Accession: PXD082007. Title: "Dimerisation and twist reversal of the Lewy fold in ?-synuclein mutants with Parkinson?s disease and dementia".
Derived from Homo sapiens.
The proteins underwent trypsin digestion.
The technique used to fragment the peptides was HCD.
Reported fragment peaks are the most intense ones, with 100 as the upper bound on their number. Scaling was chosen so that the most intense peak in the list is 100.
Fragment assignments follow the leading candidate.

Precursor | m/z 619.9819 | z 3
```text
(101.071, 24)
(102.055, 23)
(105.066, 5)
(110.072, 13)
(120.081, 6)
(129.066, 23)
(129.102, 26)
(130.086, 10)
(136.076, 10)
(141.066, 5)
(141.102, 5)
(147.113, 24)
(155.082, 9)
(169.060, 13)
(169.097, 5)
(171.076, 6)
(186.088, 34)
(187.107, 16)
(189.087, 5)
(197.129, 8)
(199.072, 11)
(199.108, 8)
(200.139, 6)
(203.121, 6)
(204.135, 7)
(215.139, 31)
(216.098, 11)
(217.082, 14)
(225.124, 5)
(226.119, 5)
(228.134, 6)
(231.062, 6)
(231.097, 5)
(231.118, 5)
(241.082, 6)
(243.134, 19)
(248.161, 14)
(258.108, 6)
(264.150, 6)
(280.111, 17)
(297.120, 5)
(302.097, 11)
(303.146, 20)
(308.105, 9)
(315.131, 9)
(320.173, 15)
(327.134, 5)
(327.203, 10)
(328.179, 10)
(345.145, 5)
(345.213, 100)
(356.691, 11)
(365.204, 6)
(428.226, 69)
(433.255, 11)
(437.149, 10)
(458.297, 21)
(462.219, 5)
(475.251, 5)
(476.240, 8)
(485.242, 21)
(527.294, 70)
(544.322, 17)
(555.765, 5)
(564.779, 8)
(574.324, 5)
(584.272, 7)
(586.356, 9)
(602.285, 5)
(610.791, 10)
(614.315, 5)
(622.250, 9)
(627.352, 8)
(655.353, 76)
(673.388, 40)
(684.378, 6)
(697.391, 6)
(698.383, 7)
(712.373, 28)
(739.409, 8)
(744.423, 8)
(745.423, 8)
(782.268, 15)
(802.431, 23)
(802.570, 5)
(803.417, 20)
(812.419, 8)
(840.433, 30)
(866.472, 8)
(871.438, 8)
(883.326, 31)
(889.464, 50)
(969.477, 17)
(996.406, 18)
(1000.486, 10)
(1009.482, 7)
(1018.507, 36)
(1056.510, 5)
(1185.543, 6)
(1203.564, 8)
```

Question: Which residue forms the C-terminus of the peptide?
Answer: The residue is lysine (K).

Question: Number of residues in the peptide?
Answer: The peptide has 17 residues.

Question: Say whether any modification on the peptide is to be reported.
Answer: No, none to report.

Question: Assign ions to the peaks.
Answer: 147.113 (y1 +K), 248.161 (y2 +T), 345.213 (y3 +P), 458.297 (y4 +L), 586.356 (y5 +Q), 673.388 (y6 +S), 802.431 (y7 +E), 889.464 (y8 +S), 1018.507 (y9 +E), 428.226 (b4), 527.294 (b5 +V), 264.150 (b5²⁺), 655.353 (b6 +Q), 328.179 (b6²⁺), 712.373 (b7 +G), 356.691 (b7²⁺), 840.433 (b8 +Q), 969.477 (b9 +E), 485.242 (b9²⁺), 1056.510 (b10 +S), 1185.543 (b11 +E), 129.102 (y1-H2O), 130.086 (y1-NH3), 327.203 (y3-H2O), 1000.486 (y9-H2O), 564.779 (y10-H2O²⁺), 120.081 (b2-NH3²⁺), 476.240 (b9-H2O²⁺), 584.272 (b11-H2O²⁺), 684.378 (a7), 186.088 (internal-QG), 189.087 (internal-ES-CO), 199.072 (internal-ES-H2O), 199.108 (internal-PT), 200.139 (internal-VQ-CO), 216.098 (internal-SQ), 217.082 (internal-ES), 228.134 (internal-VQ), 258.108 (internal-QE), 297.120 (internal-GQE-H2O), 315.131 (internal-GQE), 101.071 (immonium Q), 102.055 (immonium E)

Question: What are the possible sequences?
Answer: RVGDVQGQESESQLPTK (almost certain, 99%)

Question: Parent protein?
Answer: Deubiquitinating protein VCPIP1 (VCPIP1, Q96JH7), residues 675 to 691.

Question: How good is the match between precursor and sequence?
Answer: The expected m/z is 619.9815, making the error +0.6 ppm.